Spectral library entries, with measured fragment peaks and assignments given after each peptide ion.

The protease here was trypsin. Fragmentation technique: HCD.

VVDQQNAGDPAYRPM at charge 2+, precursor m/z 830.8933
101.069, 1.8
101.073, 2.4
133.058, 2.4
133.065, 1.5
169.094, 1.3
171.146, 15.1
171.156, 4.7
199.141, 9.9
199.154, 2.3
226.079, 1.9
227.276, 2.8
240.094, 2.2
243.105, 1.8
244.089, 9.8
247.107, 7.3
257.121, 2.2
261.116, 2.6
314.167, 5.0
331.198, 4.0
337.115, 2.5
343.157, 2.4
354.141, 4.0
355.124, 2.5
367.687, 1.3
371.159, 1.3
372.152, 4.6 "int(DQQ)"
403.213, 7.2 "y(3)"
425.178, 1.8
442.231, 2.7 "b(4)"
451.157, 1.2
452.141, 1.5
459.257, 2.0
468.185, 1.5
469.167, 3.3
471.233, 3.7
486.195, 2.3 "int(DQQN)"
488.262, 7.2 "int(PAYR)"
557.231, 2.7
566.276, 5.6 "y(4)"
570.289, 2.7 "b(5)"
596.243, 1.4
601.276, 1.2 "y(11)-H2O++"
603.331, 1.5
637.312, 2.4 "y(5)"
660.313, 2.0
665.805, 1.6
717.343, 1.4 "y(6)-NH3"
734.366, 100.0 "y(6)"
755.371, 1.5 "b(7)"
782.303, 1.6
814.432, 2.3
845.396, 1.3
849.394, 3.7 "y(7)"
906.415, 17.2 "y(8)"
977.452, 11.6 "y(9)"
1074.472, 2.2 "y(10)-NH3"
1091.496, 18.6 "y(10)"
1202.527, 4.5 "y(11)-NH3"
1216.530, 1.2
1219.553, 6.8 "y(11)"
1330.580, 1.8 "y(12)-NH3"
1347.613, 1.9 "y(12)"
1414.670, 1.3 "b(13)"
1462.643, 5.5 "y(13)"
Confidence in the match: 99%

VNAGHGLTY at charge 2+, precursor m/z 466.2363
110.071, 57.6 "imm H"
119.049, 5.8
129.102, 5.2
136.076, 83.9 "imm Y"
165.055, 66.9
167.093, 9.3 "int(GH-CO)"
169.098, 27.8
182.081, 100.0 "y(1)"
186.125, 8.3 "a(2)"
195.088, 19.4 "int(GH)"
197.092, 21.9 "b(2)-NH3"
203.640, 5.2
214.119, 44.4 "b(2)"
227.270, 19.6
227.285, 11.5
252.110, 10.2 "int(GHG)"
265.119, 6.7 "y(2)-H2O"
266.125, 18.0 "int(AGH)"
283.129, 32.3 "y(2)"
302.664, 8.1
308.172, 7.2 "int(HGL)"
311.177, 9.6
323.146, 17.2 "int(AGHG)"
335.146, 5.4
337.198, 7.8
352.174, 13.3
365.192, 10.7 "int(GHGL)"
380.168, 13.8 "int(NAGH)"
391.136, 6.2
391.209, 7.5
408.237, 17.8
409.222, 5.6 "int(HGLT)"
420.164, 6.4
435.227, 7.5 "y(4)-H2O"
436.231, 29.5
437.189, 27.4
451.240, 14.2 "a(5)"
462.209, 5.7 "b(5)-NH3"
479.236, 6.9 "b(5)"
504.266, 6.2
519.230, 18.0 "b(6)-NH3"
519.272, 8.6
522.281, 9.1
533.244, 11.6
536.258, 29.1 "b(6)"
537.279, 11.9
550.275, 25.9
590.295, 13.5 "y(5)"
612.278, 9.0
616.287, 8.8
621.349, 21.3 "a(7)"
632.314, 11.5 "b(7)-NH3"
633.311, 15.3
638.461, 6.2
649.342, 22.7 "b(7)"
651.323, 15.1
700.341, 9.4 "y(7)-H2O"
715.353, 10.5
718.355, 13.3 "y(7)"
732.379, 17.5 "b(8)-H2O"
733.366, 7.4 "b(8)-NH3"
814.384, 11.7 "y(8)-H2O"
815.369, 7.8 "y(8)-NH3"
832.397, 17.5 "y(8)"
Confidence in the match: 99%

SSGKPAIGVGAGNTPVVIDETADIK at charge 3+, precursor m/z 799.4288
101.071, 12.5 "int(GA-CO)"
110.071, 66.7
120.081, 15.0
129.066, 11.7 "int(GA)"
129.102, 100.0 "y(1)-H2O"
130.086, 27.8 "y(1)-NH3"
136.076, 22.4
147.113, 61.3 "y(1)"
169.097, 14.7 "int(PA)"
169.134, 44.3 "int(PV-CO)"
175.119, 18.3
185.165, 15.6
186.088, 23.2 "int(GAG)"
186.124, 50.2 "int(GK)"
197.129, 44.7 "int(PV)"
201.124, 11.2
216.098, 11.7 "int(NT)"
257.125, 14.5
260.197, 66.8 "y(2)"
282.182, 8.9 "int(PAI)"
296.197, 24.7 "int(PVV)"
373.221, 11.6
375.225, 21.4 "y(3)"
427.741, 10.9 "b(10)++"
438.271, 10.8 "int(PAIGV)"
490.251, 12.1
495.231, 9.5
523.225, 14.3
547.311, 11.6 "y(5)"
599.315, 13.8 "b(14)++"
600.329, 20.5 "y(11)++"
603.336, 13.7
606.779, 29.4
641.364, 21.4 "b(7)"
645.274, 11.3
676.352, 16.0 "y(6)"
697.371, 10.5 "b(16)++"
698.385, 19.9 "b(8)"
706.819, 10.2
737.396, 10.1
744.341, 10.3
752.297, 11.0
790.849, 12.0
791.380, 36.2 "y(7)"
797.453, 22.1 "b(9)"
838.442, 11.3
846.421, 16.2
854.475, 13.2 "b(10)"
904.463, 56.3 "y(8)"
925.515, 12.8 "b(11)"
940.464, 22.6
953.361, 9.6
961.448, 12.1
982.537, 10.3 "b(12)"
995.381, 29.0
1003.532, 58.4 "y(9)"
1075.493, 27.3
1096.576, 14.1 "b(13)"
1097.561, 9.3
1102.601, 18.5 "y(10)"
1197.624, 15.6 "b(14)"
1199.653, 85.4 "y(11)"
1212.549, 19.5
1338.520, 31.1
Confidence in the match: 99%

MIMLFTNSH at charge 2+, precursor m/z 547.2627
104.053, 19.1 "imm M"
110.071, 5.9 "imm H"
120.081, 4.4 "imm F"
127.087, 1.1
143.118, 1.4
156.077, 20.6 "y(1)"
169.134, 2.3
172.116, 25.3
175.089, 1.3
175.119, 1.9
185.129, 1.3
202.083, 1.2 "int(NS)"
216.098, 1.4 "int(TN)"
217.137, 100.0 "a(2)"
225.099, 4.9 "y(2)-H2O"
227.271, 4.9
243.109, 12.0 "y(2)"
245.132, 36.4 "b(2)"
249.124, 2.1 "int(FT)"
303.130, 1.3 "int(TNS)"
331.150, 1.3
339.141, 1.1 "y(3)-H2O"
340.125, 2.8 "y(3)-NH3"
345.156, 1.1 "int(FTN-H2O)"
357.152, 7.8 "y(3)"
363.166, 1.3 "int(FTN)"
376.172, 5.7 "b(3)"
392.201, 2.6 "int(MLF)"
423.163, 1.1
432.187, 1.3
440.190, 1.1 "y(4)-H2O"
441.173, 2.9 "y(4)-NH3"
450.200, 1.8 "int(FTNS)"
458.200, 12.5 "y(4)"
472.325, 1.4
493.249, 1.6 "int(MLFT)"
559.262, 1.6
570.230, 1.2
587.258, 3.6 "y(5)-H2O"
588.241, 3.4 "y(5)-NH3"
605.268, 18.1 "y(5)"
635.387, 2.7
694.326, 1.1
700.340, 1.4 "y(6)-H2O"
701.329, 1.2 "y(6)-NH3"
718.352, 8.6 "y(6)"
831.381, 1.4 "y(7)-H2O"
832.370, 2.4 "y(7)-NH3"
835.508, 1.9
849.394, 10.2 "y(7)"
962.480, 1.7 "y(8)"
Confidence in the match: 99%

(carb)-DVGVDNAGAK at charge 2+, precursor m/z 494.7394
102.055, 2.3
110.071, 27.9
127.087, 2.9
129.102, 25.8 "y(1)-H2O"
130.086, 9.6 "y(1)-NH3"
131.045, 13.9 "a(1)"
136.076, 9.4
147.113, 16.4 "y(1)"
157.098, 9.8 "int(VG)"
158.093, 2.3 "int(NA-CO)"
159.040, 15.9 "b(1)"
169.098, 3.1
175.119, 12.8
186.088, 2.8 "int(NA)"
187.108, 34.4 "int(VD-CO)"
197.129, 2.8
200.140, 2.6 "y(2)-H2O"
201.124, 2.3 "y(2)-NH3"
212.103, 3.9
213.087, 3.0
215.103, 7.4 "int(VD)"
218.150, 17.0 "y(2)"
230.077, 4.0 "int(DN)"
230.114, 4.1 "a(2)"
241.119, 2.6
249.160, 5.8
252.109, 2.3
258.109, 21.2 "b(2)"
272.125, 6.4 "int(GVD)"
274.188, 3.6
275.172, 20.2 "y(3)"
277.155, 4.7
296.197, 3.0
297.120, 3.9 "b(3)-H2O"
301.111, 2.3
315.130, 20.7 "b(3)"
341.110, 4.9
346.209, 13.8 "y(4)"
358.136, 5.1 "int(DNAG)"
398.131, 2.5
403.205, 3.4
412.147, 3.2
412.184, 2.7
429.174, 2.8
440.179, 2.8
443.226, 3.2 "y(5)-NH3"
457.205, 4.0
460.252, 17.9 "y(5)"
469.169, 2.4
497.199, 2.2
540.243, 3.2
557.269, 2.3 "y(6)-H2O"
558.254, 3.3 "y(6)-NH3"
561.300, 5.7
568.236, 5.5
575.280, 45.2 "y(6)"
585.263, 2.5
658.353, 2.7
674.346, 19.8 "y(7)"
713.359, 2.8 "y(8)-H2O"
714.343, 3.8 "y(8)-NH3"
731.369, 100.0 "y(8)"
773.391, 3.7
830.438, 7.8 "y(9)"
Confidence in the match: 90%